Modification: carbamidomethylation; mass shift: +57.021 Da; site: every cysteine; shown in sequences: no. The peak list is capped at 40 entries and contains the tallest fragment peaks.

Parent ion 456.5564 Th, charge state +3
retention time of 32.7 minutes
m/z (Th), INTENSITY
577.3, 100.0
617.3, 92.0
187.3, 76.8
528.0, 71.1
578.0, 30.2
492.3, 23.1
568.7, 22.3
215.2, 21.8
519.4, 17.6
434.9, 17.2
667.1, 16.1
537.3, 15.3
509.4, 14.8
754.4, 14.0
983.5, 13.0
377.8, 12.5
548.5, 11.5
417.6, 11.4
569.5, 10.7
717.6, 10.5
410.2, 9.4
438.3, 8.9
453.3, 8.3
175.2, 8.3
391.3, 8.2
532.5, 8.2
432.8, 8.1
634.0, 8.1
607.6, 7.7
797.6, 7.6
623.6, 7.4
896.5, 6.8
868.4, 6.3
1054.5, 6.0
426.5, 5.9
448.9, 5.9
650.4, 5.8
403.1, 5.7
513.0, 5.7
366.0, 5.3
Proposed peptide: TLVADNHPESER (very high, 99%)
Modifications: none; Monoisotopic mass: 1366.6477 Da; Precursor error: -0.2 ppm; Matched intensity: 64%; Cleavages seen: 9 of 11; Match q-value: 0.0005; From protein: Spectrin beta chain (SPTBN1, A0ABM5FDW6); Species: Pogona vitticeps
Peak identities: 175.2 (y1), 391.3 (y3), 617.3 (y5), 754.4 (y6), 377.8 (y6²⁺), 868.4 (y7), 434.9 (y7²⁺), 983.5 (y8), 492.3 (y8²⁺), 1054.5 (y9), 528.0 (y9²⁺), 577.3 (y10²⁺), 634.0 (y11²⁺), 215.2 (b2), 187.3 (a2)

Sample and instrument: Sample origin: Pogona vitticeps. Proteins were cut into peptides with trypsin. What were the spectra measured on? Orbitrap Fusion Lumos. MS2 resolution: low (0.5 m/z tolerance).